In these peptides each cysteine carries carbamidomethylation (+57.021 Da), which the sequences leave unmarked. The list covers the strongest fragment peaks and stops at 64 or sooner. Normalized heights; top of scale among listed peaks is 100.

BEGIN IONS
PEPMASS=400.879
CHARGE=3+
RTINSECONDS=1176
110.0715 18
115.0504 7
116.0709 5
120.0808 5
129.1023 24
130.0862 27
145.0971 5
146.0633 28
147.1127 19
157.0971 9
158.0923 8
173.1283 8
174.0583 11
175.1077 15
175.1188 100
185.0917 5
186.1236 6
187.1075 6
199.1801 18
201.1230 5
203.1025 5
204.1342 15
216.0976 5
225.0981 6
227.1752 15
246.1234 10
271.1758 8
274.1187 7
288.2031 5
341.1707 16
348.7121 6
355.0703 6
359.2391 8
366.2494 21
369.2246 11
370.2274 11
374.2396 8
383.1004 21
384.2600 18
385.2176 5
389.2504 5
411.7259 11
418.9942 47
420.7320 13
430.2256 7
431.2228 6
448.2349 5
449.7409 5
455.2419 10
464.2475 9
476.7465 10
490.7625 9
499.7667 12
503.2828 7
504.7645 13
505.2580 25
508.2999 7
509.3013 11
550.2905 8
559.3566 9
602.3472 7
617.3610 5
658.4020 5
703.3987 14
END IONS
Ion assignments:
ion	m/z
y1-NH3	130.0862
y1-H2O	129.1023
y1	147.1127
imm. H	110.0715
y2	204.1342
a2	175.1077
y7	703.3987
y8(2+)	420.7320
y10(2+)	499.7667
y8-H2O(2+)	411.7259
y9-H2O(2+)	455.2419
y9(2+)	464.2475
y10-H2O(2+)	490.7625
y11(2+)	550.2905
y4	374.2396
y5	503.2828
y6	602.3472
y2-H2O	186.1236
y2-NH3	187.1075
b2	203.1025
b2-H2O	185.0917
Match: TTASHTVEGLGK [99%]
PTMs: none | Chemical formula: C50H85N15O19 | Matched intensity: 31% | From protein: Nadh-ubiquinone oxidoreductase (A0A0F7SS26) | Location: 80-91 | Protein's organism: Phaffia rhodozyma | Neutral mass: 1199.615 Da

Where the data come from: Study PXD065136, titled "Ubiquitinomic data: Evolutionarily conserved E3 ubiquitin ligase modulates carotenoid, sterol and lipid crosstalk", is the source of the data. Biological source: Phaffia rhodozyma. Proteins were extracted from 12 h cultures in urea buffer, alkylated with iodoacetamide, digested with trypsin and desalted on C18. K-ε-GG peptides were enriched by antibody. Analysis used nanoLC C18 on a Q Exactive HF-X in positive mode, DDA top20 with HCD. Experimental condition: strain: CBS 6938; material: cells; time: 12 h culture; extract: K-ε-GG ubiquitin remnant peptide enrichment. The proteins had been digested by trypsin. These are HCD spectra acquired on Q Exactive HF-X.